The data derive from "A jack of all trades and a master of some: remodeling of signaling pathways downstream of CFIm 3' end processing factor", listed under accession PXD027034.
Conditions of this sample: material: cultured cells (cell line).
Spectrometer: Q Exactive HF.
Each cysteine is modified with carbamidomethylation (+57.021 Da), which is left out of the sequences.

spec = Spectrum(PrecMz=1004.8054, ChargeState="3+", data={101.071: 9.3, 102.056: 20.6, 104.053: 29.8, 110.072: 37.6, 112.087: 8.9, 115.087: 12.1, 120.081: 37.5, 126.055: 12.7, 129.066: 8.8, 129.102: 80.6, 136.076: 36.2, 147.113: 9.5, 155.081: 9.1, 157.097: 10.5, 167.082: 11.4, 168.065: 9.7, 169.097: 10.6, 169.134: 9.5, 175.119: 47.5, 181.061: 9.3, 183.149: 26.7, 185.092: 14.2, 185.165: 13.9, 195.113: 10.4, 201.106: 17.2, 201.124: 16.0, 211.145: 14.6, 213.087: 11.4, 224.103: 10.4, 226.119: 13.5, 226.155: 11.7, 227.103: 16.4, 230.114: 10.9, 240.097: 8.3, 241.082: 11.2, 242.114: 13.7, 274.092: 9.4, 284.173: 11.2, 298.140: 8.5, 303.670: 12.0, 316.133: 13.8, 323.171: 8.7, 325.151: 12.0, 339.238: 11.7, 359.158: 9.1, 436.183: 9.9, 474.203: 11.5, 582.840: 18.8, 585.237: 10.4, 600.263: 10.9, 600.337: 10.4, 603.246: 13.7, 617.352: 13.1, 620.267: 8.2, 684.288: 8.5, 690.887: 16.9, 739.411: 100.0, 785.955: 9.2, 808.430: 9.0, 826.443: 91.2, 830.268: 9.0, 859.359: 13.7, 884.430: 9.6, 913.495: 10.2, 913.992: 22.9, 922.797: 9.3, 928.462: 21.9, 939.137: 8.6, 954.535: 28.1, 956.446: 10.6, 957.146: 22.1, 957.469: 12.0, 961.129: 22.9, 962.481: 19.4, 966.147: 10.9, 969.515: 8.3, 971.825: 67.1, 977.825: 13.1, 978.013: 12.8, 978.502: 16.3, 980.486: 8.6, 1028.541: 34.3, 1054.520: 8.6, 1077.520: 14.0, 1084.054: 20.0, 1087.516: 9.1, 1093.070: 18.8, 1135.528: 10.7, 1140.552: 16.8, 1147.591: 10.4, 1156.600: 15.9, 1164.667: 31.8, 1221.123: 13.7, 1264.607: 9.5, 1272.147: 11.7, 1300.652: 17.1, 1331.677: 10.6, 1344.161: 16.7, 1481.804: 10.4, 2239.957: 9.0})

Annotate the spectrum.
y(6)	739.411
y(7)	826.443
y(1)	175.119
imm. F	120.081
y(19)-98(2+)	1028.541
y(10)	1164.667
imm. M	104.053
y(8)	954.535
y(26)(3+)	961.129
imm. E	102.056
y(17)(2+)	962.481
y(10)(2+)	582.840
a(2)	201.106
y(12)-98(2+)	690.887
y(18)-98(2+) M+1	978.502
y(21)-98(2+)	1156.600
y(19)(2+)	1077.520
b(3)	316.133
internal-PSG	242.114
y(22)-98(2+)	1221.123
b(6)	603.246
b(8)	859.359
y(11)-98(2+)	617.352
y(18)-98(2+)	978.013
internal-PLK	339.238
b(5)	474.203
internal-PSGTEQ	600.263
y(11)	1331.677
b(6)-18	585.237
y(13)-98	1481.804
internal-PSG-18	224.103
y(17)-98(2+)	913.495
imm. Q	101.071
internal-TEQ	359.158
y(7)-18	808.430
imm. R-17	112.087
internal-PPQ	323.171

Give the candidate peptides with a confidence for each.
MPSGTEQQTEGTSVTFS(ph)PLKSPPQLER
Reliability: firm, 99%